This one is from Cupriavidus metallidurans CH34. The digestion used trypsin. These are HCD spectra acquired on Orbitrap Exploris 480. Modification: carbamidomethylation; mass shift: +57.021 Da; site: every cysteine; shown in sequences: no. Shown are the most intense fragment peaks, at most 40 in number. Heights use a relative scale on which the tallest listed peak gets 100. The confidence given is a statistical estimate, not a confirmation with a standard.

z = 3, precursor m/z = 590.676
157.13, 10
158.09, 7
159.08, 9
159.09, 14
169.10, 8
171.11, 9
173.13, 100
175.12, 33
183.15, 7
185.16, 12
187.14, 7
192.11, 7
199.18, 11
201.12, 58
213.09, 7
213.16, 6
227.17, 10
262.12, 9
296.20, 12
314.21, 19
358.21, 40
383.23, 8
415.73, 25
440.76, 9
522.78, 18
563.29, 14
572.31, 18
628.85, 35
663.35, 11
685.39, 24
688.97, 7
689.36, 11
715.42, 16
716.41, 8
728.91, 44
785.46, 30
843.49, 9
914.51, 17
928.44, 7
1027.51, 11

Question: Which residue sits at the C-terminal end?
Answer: Residue: arginine (R).

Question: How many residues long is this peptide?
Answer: 16 residues long.

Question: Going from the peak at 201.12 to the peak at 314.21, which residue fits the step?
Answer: The match is leucine or isoleucine (L/I): gap 113.09, residue mass 113.08.

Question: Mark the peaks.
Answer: y1 +R at 175.12, y6 at 715.42, y6(2+) at 358.21, y7(2+) +D at 415.73, y9(2+) +VD at 522.78, y10(2+) +V at 572.31, y11(2+) +L at 628.85, y12(2+) +I at 685.39, y13(2+) +S at 728.91, y14(2+) +L at 785.46, b2 +SL at 201.12, b3 +L at 314.21, y1-NH3 at 158.09, y8-NH3 at 928.44, y9-NH3 at 1027.51, b3-H2O at 296.20, b4-H2O at 383.23, a2 at 173.13, int. LV-CO at 185.16, int. LL-CO at 199.18, int. LV at 213.16, int. LL at 227.17

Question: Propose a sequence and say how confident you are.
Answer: SLLSILVVDDSPSLRR (99%)